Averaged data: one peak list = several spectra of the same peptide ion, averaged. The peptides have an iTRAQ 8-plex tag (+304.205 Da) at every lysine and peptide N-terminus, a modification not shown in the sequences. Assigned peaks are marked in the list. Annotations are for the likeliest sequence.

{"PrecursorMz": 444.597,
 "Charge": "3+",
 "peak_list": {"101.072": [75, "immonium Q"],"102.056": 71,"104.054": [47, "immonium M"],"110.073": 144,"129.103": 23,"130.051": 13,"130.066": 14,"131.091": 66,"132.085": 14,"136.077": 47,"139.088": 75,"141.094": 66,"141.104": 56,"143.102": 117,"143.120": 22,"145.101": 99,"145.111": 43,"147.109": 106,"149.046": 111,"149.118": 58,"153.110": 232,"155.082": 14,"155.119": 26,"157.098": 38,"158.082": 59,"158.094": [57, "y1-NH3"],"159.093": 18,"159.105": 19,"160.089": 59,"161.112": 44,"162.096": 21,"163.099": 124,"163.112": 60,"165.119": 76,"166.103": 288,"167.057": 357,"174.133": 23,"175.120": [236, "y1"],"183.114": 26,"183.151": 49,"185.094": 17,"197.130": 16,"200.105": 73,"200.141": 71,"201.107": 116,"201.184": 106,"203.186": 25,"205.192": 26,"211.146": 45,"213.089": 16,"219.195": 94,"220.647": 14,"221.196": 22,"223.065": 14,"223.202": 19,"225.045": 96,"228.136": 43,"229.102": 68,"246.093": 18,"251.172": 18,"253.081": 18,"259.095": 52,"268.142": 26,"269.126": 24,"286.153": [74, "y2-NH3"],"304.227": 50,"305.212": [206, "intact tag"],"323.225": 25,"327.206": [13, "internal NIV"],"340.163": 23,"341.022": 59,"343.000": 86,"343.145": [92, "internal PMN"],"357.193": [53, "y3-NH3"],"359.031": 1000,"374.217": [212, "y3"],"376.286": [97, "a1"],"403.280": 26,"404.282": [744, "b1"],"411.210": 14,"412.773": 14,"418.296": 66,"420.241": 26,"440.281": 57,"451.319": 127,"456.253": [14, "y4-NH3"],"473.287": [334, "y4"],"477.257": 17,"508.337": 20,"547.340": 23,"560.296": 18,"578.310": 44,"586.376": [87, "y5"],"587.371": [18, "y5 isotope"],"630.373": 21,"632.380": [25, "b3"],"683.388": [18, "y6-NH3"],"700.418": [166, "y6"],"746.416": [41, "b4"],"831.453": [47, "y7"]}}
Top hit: VPMNIVAQR (99%)
Modified residues: only the fixed ones
Monoisotopic mass: 1330.7698 Da
Explained intensity: 33%
Cleavages seen: 7 of 8
Residues whose order the peaks leave open: A7-Q8

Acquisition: Organism: Escherichia coli. Frag. method: HCD.